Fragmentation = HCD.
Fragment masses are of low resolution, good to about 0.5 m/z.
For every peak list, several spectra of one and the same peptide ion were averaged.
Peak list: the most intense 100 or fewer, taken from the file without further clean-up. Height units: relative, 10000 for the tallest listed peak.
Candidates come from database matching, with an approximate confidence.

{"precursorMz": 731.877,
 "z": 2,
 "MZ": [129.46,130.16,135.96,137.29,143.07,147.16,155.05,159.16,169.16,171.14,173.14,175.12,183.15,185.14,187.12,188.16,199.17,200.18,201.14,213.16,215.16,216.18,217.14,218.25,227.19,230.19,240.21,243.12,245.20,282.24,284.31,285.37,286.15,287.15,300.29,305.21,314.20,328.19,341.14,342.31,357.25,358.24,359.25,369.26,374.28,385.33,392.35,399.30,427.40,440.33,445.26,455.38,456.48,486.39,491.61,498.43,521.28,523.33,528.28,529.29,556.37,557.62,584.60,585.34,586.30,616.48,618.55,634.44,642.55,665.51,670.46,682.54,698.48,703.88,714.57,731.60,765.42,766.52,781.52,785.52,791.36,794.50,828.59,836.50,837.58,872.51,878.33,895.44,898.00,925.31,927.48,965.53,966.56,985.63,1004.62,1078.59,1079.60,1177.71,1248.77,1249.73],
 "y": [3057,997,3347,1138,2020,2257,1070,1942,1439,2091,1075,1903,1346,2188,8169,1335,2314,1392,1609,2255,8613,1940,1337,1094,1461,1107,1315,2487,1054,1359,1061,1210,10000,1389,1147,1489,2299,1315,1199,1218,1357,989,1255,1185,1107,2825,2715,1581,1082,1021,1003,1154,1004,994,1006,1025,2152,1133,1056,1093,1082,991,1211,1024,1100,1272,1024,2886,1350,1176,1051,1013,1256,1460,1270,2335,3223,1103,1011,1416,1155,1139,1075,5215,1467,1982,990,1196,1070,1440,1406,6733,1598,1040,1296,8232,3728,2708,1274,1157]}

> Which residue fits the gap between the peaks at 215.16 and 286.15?
Here the gap is 70.99, a match for alanine (A) with its residue mass of 71.04.

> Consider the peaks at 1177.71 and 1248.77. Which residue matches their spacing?
Spacing 71.06 -> alanine (A), residue mass 71.04.

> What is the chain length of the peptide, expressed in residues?
14 residues.

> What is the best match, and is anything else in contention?
1. DVAVLEAMLESSAK: 99%

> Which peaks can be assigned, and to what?
y1 (147.16), y2 (218.25), y3 (305.21), y4 (392.35), y5 (521.28), y6 (634.44), y7 (765.42), y8 (836.50), y9 (965.53), y10 (1078.59), y11 (1177.71), y12 (1248.77), b2 (215.16), b3 (286.15), b4 (385.33), b5 (498.43), b7 (698.48), y1-NH3 (130.16), y2-NH3 (201.14), a2 (187.12), a4 (357.25), y4-H2O or y7-H2O²⁺ (374.28), y7 M+1 (766.52), y8 M+1 (837.58), y9 M+1 (966.56), y10 M+1 (1079.60), y12 M+1 (1249.73)

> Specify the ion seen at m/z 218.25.
m/z 218.25 is y2: the last 2 residues (AK), charge 1+.

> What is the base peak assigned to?
m/z 286.15, ion b3, the first 3 residues (DVA), charge 1+.

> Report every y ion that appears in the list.
y1, y2, y3, y4, y5, y6, y7, y8, y9, y10, y11 and y12.